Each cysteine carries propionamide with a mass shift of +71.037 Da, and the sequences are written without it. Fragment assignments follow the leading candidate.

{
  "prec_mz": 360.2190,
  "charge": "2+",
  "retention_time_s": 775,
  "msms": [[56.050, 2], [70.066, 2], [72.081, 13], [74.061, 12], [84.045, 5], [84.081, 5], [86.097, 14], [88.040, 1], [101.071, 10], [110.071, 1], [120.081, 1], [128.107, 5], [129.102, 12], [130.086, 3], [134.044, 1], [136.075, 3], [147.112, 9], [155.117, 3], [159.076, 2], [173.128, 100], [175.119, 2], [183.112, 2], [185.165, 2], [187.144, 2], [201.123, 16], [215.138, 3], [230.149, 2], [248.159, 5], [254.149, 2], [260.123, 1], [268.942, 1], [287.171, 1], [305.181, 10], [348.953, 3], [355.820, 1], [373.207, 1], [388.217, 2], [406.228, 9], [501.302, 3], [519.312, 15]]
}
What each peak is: {"147.112": "y1", "248.159": "y2", "305.181": "y3", "406.228": "y4", "519.312": "y5", "201.123": "b2", "129.102": "y1-H2O", "130.086": "y1-NH3", "230.149": "y2-H2O", "287.171": "y3-H2O", "388.217": "y4-H2O", "501.302": "y5-H2O", "183.112": "b2-H2O", "74.061": "a1", "173.128": "a2", "159.076": "internal TG", "187.144": "internal LT-CO", "215.138": "internal LT", "260.123": "internal TGT", "373.207": "internal LTGT", "72.081": "immonium V", "84.081": "immonium K-NH3", "86.097": "immonium L/I"}
Rank 1: TVLTGTK
Match probability: 99%
Modifications: none
Elemental formula: C31H58N8O11
Monoisotopic mass: 718.4225 Da
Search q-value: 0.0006
Source protein: Perilipin-4 (PLIN4, Q96Q06)
Taxon: Homo sapiens
Measured neutral mass: 718.423 Da
Order not fixed by the main ion series: T1-V2

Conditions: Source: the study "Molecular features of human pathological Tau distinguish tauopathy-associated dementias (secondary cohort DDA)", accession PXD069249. Organism(s): Homo sapiens. Pathological Tau was isolated from post-mortem brain tissue of people with different tauopathies to find disease-specific molecular features. This subset compares progressive supranuclear palsy, corticobasal degeneration and Pick's disease in one brain region (Brodmann area 39). Experimental condition: material: brain tissue, Brodmann area 39; extract: sarkosyl-insoluble fraction; clinical group: corticobasal degeneration. Proteins were cut into peptides with trypsin. Fragment spectra were generated by HCD and measured on Q Exactive HF.